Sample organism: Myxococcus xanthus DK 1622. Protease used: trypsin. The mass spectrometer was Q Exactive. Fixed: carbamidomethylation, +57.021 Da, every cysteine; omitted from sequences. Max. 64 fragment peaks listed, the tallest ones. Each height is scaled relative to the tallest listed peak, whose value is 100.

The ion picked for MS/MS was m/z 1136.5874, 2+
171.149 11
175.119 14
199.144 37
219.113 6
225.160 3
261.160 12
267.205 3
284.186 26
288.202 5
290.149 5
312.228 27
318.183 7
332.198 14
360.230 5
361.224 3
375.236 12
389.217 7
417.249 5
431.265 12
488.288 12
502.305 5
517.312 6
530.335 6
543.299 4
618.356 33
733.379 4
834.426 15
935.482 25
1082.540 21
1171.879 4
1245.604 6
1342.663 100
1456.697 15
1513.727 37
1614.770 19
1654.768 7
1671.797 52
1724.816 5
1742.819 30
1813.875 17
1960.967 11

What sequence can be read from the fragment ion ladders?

The precursor ion (m/z 1136.5874, charge 2+) has a neutral mass of 2271.160 Da.

Stepping through the y ions from the C-terminus, beginning from water plus a proton (19.018):
y1 175.119: +156.101 = R
y2 288.202: +113.083 = L/I
y3 375.236: +87.034 = S
y5 517.312: +142.076 = a mass that would fit A + A
y6 618.356: +101.044 = T
y7 733.379: +115.023 = D
y8 834.426: +101.047 = T
y9 935.482: +101.056 = T
y10 1082.540: +147.058 = F
y11 1245.604: +163.064 = Y
y12 1342.663: +97.059 = P
y13 1456.697: +114.034 = N
y14 1513.727: +57.030 = G
y15 1614.770: +101.043 = T
y16 1671.797: +57.027 = G
y17 1742.819: +71.022 = A
y18 1813.875: +71.056 = A
Step from the final y ion to the whole peptide (MH+): 458.29 = an unresolved gap

b ladder as read from the N-terminus, with a proton (1.007) as the base:
b2 199.144: +198.137 = a mass that would fit V + V
b3 312.228: +113.084 = L/I
b5 530.335: +218.107 = maybe A + F; order not shown

b 312.228 plus y 1813.875 differs from the neutral mass plus two protons by 147.07 = F

Partial sequence: <gap 198.137>LFAAGTGNPYFTTDT<gap 142.076>SLR. Read L as L or I.

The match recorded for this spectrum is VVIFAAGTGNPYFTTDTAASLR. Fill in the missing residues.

VV weighs 198.137, for the gap of 198.137.
AA weighs 142.074, for the gap of 142.076.
The peptide's calculated mass is 2271.154 Da.

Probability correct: 0.99
Peak annotations:
* 171.149 = a2
* 175.119 = y1
* 199.144 = b2
* 219.113 = int(FA)
* 261.160 = int(IF)
* 288.202 = y2
* 290.149 = int(FAA)
* 312.228 = b3
* 332.198 = int(IFA)
* 360.230 = int(VIF)
* 375.236 = y3
* 431.265 = int(VIFA)
* 517.312 = y5
* 530.335 = b5
* 618.356 = y6
* 733.379 = y7
* 834.426 = y8
* 935.482 = y9
* 1082.540 = y10
* 1245.604 = y11
* 1342.663 = y12
* 1456.697 = y13
* 1513.727 = y14
* 1614.770 = y15
* 1654.768 = y16-NH3
* 1671.797 = y16
* 1724.816 = y17-H2O
* 1742.819 = y17
* 1813.875 = y18
* 1960.967 = y19